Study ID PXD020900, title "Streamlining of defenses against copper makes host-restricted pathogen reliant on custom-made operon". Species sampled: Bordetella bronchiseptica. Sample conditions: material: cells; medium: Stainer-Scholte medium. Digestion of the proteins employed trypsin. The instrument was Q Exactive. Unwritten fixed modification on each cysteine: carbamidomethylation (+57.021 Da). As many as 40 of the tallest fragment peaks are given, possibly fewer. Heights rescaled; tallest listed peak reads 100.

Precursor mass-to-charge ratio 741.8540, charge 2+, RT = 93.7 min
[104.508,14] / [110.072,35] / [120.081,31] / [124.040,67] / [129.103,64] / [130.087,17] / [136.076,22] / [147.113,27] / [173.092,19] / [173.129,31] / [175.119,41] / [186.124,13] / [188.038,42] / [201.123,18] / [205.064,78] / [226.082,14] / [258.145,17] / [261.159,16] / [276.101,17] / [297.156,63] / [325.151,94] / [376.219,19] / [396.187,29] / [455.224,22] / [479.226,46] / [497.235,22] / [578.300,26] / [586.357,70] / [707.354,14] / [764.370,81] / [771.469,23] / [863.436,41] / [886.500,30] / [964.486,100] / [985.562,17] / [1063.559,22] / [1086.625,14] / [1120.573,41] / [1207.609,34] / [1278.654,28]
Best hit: GM(ox)ASGVTVGEQQFR - secure
Modifications: oxidation on M2; Formula: C61H99N19O22S; Monoisotopic mass: 1481.6933 Da; Mass error: +0.1 ppm; Cleavages seen: 10 of 13; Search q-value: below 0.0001; Taxon: Bordetella bronchiseptica; Precursor neutral mass: 1481.693 Da
Fragment assignments: immonium F (120.081); y1 (175.119); b2 (205.064); int. GVT (258.145); b3 (276.101); b6-CH4SO (455.224); y4 (578.300); y5 (707.354); y6 (764.370); y7 (863.436); y8 (964.486); y9 (1063.559); y10 (1120.573); y11 (1207.609); y12 (1278.654)